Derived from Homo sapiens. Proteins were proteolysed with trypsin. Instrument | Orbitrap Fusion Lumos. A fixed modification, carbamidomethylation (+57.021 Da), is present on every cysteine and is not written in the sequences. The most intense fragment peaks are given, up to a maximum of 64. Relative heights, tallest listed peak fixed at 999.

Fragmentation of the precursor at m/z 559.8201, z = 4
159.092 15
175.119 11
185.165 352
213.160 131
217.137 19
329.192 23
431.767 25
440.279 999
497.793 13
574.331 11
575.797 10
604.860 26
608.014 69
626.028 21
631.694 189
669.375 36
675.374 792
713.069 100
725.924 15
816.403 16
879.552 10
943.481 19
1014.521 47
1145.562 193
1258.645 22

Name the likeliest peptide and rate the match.
  VIMATNRIETLDPALIRPGR (0.99)

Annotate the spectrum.
y1+ at 175.119, a2+ at 185.165, b2+ at 213.160, y3+ at 329.192, y8-NH3++ at 431.767, y8++ at 440.279, y9++ at 497.793, y15+++ at 574.331, y11++ at 604.860, y16+++ at 608.014, y17+++ at 631.694, y12++ at 669.375, y18+++ at 675.374, y19+++ at 713.069, y13++ at 725.924, y8+ at 879.552

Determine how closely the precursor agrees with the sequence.
The mass error is -0.4 ppm, as the calculated m/z is 559.8203.

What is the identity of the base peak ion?
It is y8++ at m/z 440.279: the last 8 residues (PALIRPGR), charge 2+.

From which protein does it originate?
26S proteasome regulatory subunit 4 (PSMC1, P62191), residues 327 to 346.